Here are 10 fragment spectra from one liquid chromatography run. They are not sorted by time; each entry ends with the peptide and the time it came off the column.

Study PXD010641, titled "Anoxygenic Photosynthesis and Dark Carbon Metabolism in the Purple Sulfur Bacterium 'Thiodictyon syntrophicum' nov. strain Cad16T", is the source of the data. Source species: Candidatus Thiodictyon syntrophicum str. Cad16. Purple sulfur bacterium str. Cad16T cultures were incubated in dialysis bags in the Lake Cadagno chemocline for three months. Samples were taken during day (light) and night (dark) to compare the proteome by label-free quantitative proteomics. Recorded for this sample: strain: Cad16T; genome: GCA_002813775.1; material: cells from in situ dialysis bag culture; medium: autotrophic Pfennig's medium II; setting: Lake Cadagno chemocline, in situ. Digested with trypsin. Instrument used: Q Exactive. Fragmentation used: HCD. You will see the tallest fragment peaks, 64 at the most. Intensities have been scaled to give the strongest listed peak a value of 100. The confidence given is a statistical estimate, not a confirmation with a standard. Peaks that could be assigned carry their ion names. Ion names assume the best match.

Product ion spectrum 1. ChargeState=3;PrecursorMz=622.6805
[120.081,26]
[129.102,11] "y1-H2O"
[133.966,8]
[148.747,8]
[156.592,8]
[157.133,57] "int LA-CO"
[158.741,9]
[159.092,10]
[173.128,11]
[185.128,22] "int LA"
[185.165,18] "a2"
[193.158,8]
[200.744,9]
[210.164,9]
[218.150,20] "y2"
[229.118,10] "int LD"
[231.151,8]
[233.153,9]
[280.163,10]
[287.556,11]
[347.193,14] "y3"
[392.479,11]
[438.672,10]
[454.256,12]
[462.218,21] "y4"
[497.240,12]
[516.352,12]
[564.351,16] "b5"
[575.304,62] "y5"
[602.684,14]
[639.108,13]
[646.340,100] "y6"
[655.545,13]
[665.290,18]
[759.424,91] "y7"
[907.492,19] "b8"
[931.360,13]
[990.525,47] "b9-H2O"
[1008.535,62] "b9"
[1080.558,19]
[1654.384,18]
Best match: VIIHTLDDTVLALDEAK - firm
Recorded at 74.6 min

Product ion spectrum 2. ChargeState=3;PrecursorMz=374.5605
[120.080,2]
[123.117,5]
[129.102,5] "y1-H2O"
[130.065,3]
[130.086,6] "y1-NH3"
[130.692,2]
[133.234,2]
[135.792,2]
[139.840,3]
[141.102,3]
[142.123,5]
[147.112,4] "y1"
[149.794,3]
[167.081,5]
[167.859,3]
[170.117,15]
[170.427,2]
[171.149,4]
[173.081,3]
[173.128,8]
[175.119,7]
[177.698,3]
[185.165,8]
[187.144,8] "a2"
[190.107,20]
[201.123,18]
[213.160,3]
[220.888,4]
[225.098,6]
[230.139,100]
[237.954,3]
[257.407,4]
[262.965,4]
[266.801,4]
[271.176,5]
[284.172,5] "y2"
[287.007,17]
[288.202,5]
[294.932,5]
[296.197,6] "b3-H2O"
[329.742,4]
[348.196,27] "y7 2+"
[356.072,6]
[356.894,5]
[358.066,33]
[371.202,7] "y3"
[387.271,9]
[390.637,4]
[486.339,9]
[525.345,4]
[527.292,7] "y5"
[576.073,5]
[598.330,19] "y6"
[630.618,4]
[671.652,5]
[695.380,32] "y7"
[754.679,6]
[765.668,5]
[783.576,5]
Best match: LTVLPAGVSHK - firm
Recorded at 31.7 min

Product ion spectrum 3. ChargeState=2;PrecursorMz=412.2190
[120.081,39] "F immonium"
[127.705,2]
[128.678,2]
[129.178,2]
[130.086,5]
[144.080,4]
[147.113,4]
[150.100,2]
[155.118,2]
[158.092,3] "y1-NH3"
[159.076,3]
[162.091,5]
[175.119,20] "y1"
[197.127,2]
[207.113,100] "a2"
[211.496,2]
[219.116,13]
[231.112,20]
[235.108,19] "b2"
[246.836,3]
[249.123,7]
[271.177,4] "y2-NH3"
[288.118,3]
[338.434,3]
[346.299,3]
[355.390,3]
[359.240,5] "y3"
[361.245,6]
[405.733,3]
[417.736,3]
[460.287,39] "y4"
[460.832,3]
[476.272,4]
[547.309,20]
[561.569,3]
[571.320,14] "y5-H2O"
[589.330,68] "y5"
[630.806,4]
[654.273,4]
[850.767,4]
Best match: SFETALR - firm
Recorded at 32.1 min

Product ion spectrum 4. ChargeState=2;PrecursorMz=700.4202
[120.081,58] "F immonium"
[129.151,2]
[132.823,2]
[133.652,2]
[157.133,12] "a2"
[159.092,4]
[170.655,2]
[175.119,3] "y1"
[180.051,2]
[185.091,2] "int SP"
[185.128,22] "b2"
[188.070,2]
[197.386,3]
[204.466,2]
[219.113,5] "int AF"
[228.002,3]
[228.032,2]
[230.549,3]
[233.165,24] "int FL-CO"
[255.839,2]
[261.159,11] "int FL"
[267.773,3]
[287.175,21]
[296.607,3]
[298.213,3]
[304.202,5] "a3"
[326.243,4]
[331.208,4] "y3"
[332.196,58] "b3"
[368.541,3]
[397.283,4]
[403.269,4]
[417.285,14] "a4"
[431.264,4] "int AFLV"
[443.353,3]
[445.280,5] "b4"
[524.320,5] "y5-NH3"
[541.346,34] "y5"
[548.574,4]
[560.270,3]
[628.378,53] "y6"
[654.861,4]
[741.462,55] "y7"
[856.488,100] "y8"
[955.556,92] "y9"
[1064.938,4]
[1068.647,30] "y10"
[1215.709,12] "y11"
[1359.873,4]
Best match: LAFLVDLSPIGVR - firm
Recorded at 93.2 min

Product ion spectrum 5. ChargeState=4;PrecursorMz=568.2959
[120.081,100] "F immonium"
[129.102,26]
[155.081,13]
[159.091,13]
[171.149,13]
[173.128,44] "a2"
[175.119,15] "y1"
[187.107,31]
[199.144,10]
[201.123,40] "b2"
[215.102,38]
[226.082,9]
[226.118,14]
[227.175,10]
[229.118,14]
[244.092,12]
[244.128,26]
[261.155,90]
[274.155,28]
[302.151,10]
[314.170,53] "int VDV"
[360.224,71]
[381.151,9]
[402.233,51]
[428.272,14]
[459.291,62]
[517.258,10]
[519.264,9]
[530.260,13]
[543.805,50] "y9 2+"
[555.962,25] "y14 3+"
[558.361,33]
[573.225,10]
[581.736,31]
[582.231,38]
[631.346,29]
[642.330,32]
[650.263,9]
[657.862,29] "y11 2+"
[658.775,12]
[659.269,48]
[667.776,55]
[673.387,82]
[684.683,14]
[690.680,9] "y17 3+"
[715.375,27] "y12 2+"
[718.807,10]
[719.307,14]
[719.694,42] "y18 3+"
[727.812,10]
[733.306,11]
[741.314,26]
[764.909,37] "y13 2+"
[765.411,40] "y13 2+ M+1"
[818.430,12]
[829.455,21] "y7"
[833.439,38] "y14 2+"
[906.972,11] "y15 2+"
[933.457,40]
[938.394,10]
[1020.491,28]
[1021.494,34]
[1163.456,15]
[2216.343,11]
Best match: LSEQFHVDVETRPPSIPYR - firm
Recorded at 58.2 min

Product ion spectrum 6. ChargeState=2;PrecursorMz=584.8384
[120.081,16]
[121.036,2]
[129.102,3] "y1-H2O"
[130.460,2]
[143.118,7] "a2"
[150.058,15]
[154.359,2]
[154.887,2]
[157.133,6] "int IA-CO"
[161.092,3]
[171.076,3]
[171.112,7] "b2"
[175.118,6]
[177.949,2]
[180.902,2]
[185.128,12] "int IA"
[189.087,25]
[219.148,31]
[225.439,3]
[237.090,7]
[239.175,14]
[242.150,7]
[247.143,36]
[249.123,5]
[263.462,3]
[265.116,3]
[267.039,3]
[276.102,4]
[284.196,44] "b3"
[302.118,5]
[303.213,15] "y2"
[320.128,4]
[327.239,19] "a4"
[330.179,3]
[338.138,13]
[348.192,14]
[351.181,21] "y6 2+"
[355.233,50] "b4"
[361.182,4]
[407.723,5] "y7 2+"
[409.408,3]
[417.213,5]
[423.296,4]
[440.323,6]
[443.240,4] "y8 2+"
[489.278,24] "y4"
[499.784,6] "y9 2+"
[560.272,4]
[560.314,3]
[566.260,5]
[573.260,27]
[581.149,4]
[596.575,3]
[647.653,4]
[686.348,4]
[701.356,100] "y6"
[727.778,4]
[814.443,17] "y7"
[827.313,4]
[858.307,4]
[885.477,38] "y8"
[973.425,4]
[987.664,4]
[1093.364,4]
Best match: GLIALPDADRK - firm
Recorded at 42.6 min

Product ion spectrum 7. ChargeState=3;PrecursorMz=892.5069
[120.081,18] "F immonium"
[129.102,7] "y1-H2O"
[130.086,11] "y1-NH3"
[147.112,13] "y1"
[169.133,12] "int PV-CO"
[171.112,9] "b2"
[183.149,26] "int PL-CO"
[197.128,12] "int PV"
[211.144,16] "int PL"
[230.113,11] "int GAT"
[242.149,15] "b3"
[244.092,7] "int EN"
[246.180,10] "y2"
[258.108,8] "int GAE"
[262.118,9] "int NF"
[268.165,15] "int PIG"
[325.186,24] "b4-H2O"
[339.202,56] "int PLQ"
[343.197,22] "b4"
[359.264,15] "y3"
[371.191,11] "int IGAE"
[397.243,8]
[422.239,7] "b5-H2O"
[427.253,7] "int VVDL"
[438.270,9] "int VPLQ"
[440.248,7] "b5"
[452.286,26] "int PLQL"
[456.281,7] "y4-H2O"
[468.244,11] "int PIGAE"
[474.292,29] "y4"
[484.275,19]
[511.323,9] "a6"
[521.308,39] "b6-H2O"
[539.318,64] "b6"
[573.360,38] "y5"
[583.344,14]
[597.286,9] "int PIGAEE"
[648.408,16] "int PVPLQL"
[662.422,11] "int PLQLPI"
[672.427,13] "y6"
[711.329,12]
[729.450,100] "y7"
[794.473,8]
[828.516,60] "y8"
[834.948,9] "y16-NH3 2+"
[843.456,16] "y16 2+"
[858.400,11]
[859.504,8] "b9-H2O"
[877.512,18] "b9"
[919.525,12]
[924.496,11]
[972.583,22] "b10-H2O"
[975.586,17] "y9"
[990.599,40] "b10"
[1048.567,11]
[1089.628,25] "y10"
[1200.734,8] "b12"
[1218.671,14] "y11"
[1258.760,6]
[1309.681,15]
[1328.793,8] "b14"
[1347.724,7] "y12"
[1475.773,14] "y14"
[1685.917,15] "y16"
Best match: LGATPVPLQLPIGAEENFVGVVDLVK - firm
Recorded at 97.2 min

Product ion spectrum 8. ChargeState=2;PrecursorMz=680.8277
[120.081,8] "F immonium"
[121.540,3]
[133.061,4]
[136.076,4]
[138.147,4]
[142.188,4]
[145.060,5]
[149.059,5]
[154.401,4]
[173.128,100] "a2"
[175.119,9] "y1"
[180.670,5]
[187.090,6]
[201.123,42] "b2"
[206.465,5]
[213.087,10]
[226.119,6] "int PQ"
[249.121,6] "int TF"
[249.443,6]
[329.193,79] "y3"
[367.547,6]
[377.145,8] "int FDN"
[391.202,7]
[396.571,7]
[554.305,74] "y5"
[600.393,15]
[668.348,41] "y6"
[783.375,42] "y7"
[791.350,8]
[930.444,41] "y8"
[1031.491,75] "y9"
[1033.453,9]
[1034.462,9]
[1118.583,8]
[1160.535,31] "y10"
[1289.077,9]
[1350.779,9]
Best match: SLETFDNPQPGR - firm
Recorded at 39.9 min

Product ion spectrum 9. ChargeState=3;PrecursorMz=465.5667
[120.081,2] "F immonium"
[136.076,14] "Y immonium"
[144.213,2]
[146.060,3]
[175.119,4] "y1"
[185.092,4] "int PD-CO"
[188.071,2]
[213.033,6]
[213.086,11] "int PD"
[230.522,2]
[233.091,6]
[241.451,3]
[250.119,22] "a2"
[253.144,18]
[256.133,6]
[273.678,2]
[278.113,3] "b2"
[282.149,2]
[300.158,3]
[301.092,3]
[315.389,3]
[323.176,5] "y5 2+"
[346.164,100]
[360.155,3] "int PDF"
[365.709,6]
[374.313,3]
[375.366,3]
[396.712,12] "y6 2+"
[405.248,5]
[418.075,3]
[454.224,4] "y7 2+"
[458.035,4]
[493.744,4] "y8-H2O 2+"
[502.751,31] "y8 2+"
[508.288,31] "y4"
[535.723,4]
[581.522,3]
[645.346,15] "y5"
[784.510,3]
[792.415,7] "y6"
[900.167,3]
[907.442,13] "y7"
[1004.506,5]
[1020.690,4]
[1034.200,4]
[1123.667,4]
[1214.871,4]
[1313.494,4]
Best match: NYLPDFHGYLR - firm
Recorded at 63.2 min

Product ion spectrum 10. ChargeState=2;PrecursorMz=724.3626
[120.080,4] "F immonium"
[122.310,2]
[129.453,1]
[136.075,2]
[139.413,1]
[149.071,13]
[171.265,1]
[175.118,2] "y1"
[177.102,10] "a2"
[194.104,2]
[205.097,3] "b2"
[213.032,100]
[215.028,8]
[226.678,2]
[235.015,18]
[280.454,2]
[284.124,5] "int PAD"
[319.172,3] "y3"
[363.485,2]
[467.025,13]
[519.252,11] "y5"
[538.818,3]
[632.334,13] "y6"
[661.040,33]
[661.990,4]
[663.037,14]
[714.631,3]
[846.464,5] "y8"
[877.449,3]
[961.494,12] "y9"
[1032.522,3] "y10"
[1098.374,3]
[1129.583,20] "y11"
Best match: GFNPADTLIAEGSR - firm
Recorded at 64.9 min